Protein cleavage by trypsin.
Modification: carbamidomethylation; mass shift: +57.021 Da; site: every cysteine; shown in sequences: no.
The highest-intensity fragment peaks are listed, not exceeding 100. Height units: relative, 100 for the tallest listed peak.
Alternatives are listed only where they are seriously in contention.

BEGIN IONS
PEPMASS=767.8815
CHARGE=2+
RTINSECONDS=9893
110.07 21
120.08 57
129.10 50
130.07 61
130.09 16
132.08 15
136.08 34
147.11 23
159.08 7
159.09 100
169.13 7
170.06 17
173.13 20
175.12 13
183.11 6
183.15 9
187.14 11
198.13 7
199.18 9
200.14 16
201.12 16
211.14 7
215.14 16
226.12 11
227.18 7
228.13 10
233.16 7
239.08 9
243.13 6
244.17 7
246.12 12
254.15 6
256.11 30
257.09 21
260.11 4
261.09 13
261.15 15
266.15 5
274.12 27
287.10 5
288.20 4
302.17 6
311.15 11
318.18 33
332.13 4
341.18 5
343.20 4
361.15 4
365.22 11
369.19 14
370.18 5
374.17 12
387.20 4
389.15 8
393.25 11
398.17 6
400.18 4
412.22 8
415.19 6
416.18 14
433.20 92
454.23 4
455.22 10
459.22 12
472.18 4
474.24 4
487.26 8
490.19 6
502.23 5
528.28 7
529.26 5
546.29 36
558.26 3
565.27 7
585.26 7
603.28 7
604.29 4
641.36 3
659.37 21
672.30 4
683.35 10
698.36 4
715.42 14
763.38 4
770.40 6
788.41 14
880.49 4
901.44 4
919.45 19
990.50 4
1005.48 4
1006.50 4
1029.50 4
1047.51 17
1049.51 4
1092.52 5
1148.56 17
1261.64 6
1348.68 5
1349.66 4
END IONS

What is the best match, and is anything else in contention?
WSLTGAMELLN[Deamidated]GNK
Match confidence: very strong

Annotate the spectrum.
147.11 (y1) | 261.15 (y2) | 318.18 (y3) | 433.20 (y4) | 546.29 (y5) | 659.37 (y6) | 788.41 (y7) | 919.45 (y8) | 1047.51 (y10) | 1148.56 (y11) | 1261.64 (y12) | 1348.68 (y13) | 274.12 (b2) | 387.20 (b3) | 129.10 (y1-H2O) | 130.09 (y1-NH3) | 415.19 (y4-H2O) | 416.18 (y4-NH3) | 529.26 (y5-NH3) | 770.40 (y7-H2O) | 901.44 (y8-H2O) | 1029.50 (y10-H2O) | 256.11 (b2-H2O) | 369.19 (b3-H2O) | 246.12 (a2) | 159.08 (TG internal) | 173.13 (SL-CO internal) | 183.11 (SL-H2O internal) | 187.14 (LT-CO internal) | 199.18 (LL-CO internal) | 201.12 (SL internal) | 215.14 (LT internal) | 227.18 (LL internal) | 243.13 (EL internal) | 260.11 (GAM internal) | 261.09 (ME internal) | 287.10 (N[Deamidated]GN internal) | 302.17 (SLT internal) | 332.13 (AME internal) | 343.20 (LTGA internal) | 361.15 (TGAM internal) | 374.17 (MEL internal) | 389.15 (GAME internal) | 400.18 (LN[Deamidated]GN internal) | 487.26 (MELL internal) | 159.09 (immonium W)

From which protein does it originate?
Serpin, putative (G4LYU6), residues 264 to 277 (other genes whose proteins hold it: 1).

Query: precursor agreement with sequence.
By calculation the m/z is 767.8821, which means an error of -0.8 ppm.

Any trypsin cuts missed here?
There are none.